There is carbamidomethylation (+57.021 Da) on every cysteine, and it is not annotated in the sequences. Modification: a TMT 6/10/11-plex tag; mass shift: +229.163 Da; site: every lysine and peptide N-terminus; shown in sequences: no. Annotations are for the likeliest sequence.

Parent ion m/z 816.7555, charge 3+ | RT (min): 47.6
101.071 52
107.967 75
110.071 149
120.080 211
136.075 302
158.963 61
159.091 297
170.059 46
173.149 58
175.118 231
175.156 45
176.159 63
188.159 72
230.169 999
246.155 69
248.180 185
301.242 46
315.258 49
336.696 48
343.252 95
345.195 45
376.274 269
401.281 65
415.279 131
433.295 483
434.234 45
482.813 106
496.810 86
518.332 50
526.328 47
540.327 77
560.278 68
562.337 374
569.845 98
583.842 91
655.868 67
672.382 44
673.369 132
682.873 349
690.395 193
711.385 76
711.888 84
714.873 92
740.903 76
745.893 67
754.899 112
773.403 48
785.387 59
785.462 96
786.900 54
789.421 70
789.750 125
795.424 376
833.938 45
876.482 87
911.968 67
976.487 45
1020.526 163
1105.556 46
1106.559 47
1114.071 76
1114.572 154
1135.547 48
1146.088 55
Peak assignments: 376.274 (y1 +K), 433.295 (y2 +G), 562.337 (y3 +E), 690.395 (y4 +Q), 1020.526 (y7 +GSW), 1135.547 (y8 +D), 343.252 (b1 +L), 415.279 (b3²⁺ +KE), 496.810 (b4²⁺ +Y), 540.327 (b5²⁺ +S), 583.842 (b6²⁺ +S), 714.873 (b8²⁺ +M[Oxidation]D), 786.900 (b10²⁺ +GS), 672.382 (y4-H2O), 673.369 (y4-NH3), 336.696 (y4-H2O²⁺), 315.258 (a1), 795.424 (precursor-CH4SO³⁺), 101.071 (imm Q), 136.075 (imm Y), 159.091 (imm W), 230.169 (cleaved tag)
Rank 1: LKEYSSM[Oxidation]DGSWQEGK, probability 0.99
Modified residues: oxidation on M7
Molecular formula: C99[13C]12H173N22[15N]3O34S
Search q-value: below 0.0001
Neutral mass: 2447.245 Da

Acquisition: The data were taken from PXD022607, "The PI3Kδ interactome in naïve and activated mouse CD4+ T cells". Taxon: Mus musculus. Recorded for this sample: material: CD4+ T cell blasts; extract: streptavidin affinity purification; mixed: p110δ-AviTag vs control pull-down, unstimulated vs TCR-stimulated. The protease here was trypsin. Run on Q Exactive Plus, fragmented with HCD.